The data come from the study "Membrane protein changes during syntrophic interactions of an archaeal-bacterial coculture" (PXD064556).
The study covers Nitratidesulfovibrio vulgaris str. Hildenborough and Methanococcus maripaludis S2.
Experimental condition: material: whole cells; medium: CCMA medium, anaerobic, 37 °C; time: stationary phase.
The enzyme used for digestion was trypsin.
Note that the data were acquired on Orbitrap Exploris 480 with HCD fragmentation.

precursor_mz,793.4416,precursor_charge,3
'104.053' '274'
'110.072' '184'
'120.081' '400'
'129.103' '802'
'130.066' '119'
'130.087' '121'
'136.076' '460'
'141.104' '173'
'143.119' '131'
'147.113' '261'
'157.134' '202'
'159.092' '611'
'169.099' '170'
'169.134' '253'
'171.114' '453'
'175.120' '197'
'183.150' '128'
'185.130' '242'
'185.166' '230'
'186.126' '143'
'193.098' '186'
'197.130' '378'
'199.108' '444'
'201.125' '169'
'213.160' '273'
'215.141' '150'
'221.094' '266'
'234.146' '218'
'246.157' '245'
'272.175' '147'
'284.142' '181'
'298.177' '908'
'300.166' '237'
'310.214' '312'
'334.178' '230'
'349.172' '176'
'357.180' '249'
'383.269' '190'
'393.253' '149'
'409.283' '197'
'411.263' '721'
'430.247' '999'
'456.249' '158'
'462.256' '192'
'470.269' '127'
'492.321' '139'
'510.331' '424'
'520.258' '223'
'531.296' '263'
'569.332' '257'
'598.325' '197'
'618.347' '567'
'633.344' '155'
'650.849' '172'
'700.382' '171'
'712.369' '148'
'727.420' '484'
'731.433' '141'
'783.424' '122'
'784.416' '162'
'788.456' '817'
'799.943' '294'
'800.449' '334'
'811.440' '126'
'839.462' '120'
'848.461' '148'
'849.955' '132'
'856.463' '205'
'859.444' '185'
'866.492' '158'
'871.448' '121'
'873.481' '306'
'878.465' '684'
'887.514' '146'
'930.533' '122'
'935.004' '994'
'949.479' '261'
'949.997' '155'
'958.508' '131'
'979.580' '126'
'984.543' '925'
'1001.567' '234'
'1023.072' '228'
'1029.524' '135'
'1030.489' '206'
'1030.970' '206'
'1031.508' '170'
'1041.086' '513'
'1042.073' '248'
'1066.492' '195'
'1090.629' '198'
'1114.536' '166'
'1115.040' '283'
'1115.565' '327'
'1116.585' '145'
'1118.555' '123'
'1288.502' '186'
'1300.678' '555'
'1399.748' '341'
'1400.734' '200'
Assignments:
147.11: y1
430.25: y3
531.30: y4
727.42: y6
856.46: y7
984.54: y8
1300.68: y11
650.85: y11^2
1399.75: y12
700.38: y12^2
849.96: y15^2
878.47: y16^2
935.00: y17^2
1041.09: y19^2
1090.63: y20^2
199.11: b2
298.18: b3
411.26: b4
510.33: b5
866.49: b9
979.58: b10
129.10: y1-H2O
130.09: y1-NH3
783.42: y14-H2O^2
393.25: b4-H2O
492.32: b5-H2O
171.11: a2
383.27: a4
157.13: internal AI-CO
169.13: internal PV-CO
185.13: internal AI
185.17: internal VL-CO
197.13: internal PV
201.13: internal VT
213.16: internal VL
284.14: internal PW
310.21: internal PVL
357.18: internal LGDA
409.28: internal PVLV
104.05: immonium M
159.09: immonium W
Candidate sequences:
#1 TPVLVLGDAIVGQMKEPVTPWK (0.90)
Modified residues: none
Calculated mass: 2377.3079 Da
Precursor error: -2.1 ppm
Share of listed intensity explained: 55%
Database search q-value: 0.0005
Source protein: Pyruvate flavodoxin/ferredoxin oxidoreductase, thiamine diP-binding domain protein (DVU_3349, Q725S5)
Residues: 167-188
Organism: Nitratidesulfovibrio vulgaris
Measured neutral mass: 2377.303 Da
Order not fixed by the main ion series: T1-P2, D8-A9, G12-M14, P17-V18, P20-W21
Likely also present: GYIWLFPKGDTVNVGIGVIDSK [z=3] - b2 221.09, y2 234.15, b3 334.18, y3 349.17, y4 462.26, b4 520.26, y6 618.35, b5 633.34, y7 731.43, y8 788.46, y10 1001.57